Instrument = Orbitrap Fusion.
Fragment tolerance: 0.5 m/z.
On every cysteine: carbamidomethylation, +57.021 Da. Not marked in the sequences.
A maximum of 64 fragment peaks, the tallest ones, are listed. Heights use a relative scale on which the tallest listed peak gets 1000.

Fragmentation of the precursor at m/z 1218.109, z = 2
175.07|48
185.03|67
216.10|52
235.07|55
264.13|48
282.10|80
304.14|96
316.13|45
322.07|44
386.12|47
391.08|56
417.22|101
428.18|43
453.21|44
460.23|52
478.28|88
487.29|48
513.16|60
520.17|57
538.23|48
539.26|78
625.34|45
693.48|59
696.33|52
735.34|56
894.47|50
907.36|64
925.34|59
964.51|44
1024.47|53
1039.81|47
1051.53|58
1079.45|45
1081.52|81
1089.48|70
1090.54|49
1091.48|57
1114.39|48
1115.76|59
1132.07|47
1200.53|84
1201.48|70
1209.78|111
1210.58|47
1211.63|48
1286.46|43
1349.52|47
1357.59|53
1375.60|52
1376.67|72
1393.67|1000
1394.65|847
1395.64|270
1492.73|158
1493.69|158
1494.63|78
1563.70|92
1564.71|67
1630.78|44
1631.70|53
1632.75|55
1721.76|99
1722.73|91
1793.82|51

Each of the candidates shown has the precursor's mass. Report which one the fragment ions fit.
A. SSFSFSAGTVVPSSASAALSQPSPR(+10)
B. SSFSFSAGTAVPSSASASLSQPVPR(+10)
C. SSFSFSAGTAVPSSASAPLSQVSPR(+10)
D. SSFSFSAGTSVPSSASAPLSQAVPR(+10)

The answer is SSFSFSAGTAVPSSASASLSQPVPR(+10), option B. Per candidate, the matched b and y ions number 6 for A, 13 for B, 11 for C and 6 for D.

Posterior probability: 99%
Fragment annotation: 185.03 y(1) +R(+10), 282.10 y(2) +P, 478.28 y(4) +PV, 964.51 y(9), 1051.53 y(10) +S, 1393.67 y(14), 1492.73 y(15) +V, 1563.70 y(16) +A, 1721.76 y(18) +GT, 175.07 b(2) +SS, 322.07 b(3) +F, 264.13 y(2)-H2O, 460.23 y(4)-H2O, 1375.60 y(14)-H2O, 1376.67 y(14)-NH3, 304.14 b(3)-H2O, 391.08 b(4)-H2O, 538.23 b(5)-H2O, 625.34 b(6)-H2O, 696.33 b(7)-H2O, 925.34 b(10)-H2O, 1024.47 b(11)-H2O, 1394.65 y(14) isotope, 1493.69 y(15) isotope, 1564.71 y(16) isotope, 1722.73 y(18) isotope